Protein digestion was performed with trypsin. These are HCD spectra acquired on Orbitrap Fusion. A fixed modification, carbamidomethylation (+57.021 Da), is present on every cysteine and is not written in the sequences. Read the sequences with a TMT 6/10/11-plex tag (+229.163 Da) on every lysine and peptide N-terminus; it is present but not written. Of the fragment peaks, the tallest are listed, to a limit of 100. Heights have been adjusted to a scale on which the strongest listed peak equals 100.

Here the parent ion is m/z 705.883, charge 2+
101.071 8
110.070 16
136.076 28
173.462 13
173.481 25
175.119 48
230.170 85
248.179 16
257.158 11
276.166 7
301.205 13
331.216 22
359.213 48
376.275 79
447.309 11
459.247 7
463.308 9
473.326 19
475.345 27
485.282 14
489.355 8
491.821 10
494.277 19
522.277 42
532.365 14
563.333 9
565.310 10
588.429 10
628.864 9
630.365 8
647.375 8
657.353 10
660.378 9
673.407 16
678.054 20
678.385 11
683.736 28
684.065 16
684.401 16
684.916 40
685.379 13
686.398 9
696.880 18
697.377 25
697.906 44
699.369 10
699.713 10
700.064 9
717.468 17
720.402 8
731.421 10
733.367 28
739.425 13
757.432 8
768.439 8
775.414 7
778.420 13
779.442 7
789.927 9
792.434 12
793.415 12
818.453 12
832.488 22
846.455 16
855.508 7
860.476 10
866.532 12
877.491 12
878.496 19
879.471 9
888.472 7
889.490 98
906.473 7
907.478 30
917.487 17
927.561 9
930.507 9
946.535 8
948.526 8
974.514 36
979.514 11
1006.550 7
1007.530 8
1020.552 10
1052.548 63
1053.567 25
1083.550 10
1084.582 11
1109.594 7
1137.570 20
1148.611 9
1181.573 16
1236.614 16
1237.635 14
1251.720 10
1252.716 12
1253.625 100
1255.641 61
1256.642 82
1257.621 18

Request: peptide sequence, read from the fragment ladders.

A precursor at m/z 705.883 with charge 2+ means a neutral mass of 1409.751 Da.

y series, read from the C-terminus, starting from water plus a proton (19.018):
y1 175.119: +156.101 = R
y(n) 494.277: +319.158 = a mass that would fit R + Y
y(n) 565.310: +71.033 = A
y(n) 678.385: +113.075 = L/I
y(n) 792.434: +114.049 = N
y(n) 889.490: +97.056 = P
y(n) 1052.548: +163.058 = Y
Remaining mass between the last y ion and MH+: 358.21 = E with the terminal +229.16

Series: b; read from: N-terminus; start: a proton (1.007):
b1 359.213: +358.206 = E with the terminal +229.16
b2 522.277: +163.064 = Y
b4 733.367: +211.090 = a mass that would fit N + P
b5 846.455: +113.088 = L/I
b6 917.487: +71.032 = A
b7 974.514: +57.027 = G
b8 1137.570: +163.056 = Y
Interval from the last b ion to the full peptide (MH+ less H2O): 255.18 = a mass that would fit R + V

From b 1137.570, y 175.119 and the neutral mass: 99.08 = V

Peptide match EYPNIAGYVR; calc. mass 1409.751 Da. The mass differences alone cannot distinguish L from I.

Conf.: 99%
Marked peaks: y1 = 175.119, y4 = 494.277, y5 = 565.310, y6 = 678.385, y7 = 792.434, y8 = 889.490, y9 = 1052.548, b1 = 359.213, b2 = 522.277, b4 = 733.367, b5 = 846.455, b6 = 917.487, b7 = 974.514, b8 = 1137.570, y2-NH3 = 257.158, y7-NH3 = 775.414, a1 = 331.216, prec-H2O 2+ = 696.880, prec-NH3 2+ = 697.377, Imm-Y = 136.076, cleaved tag = 230.170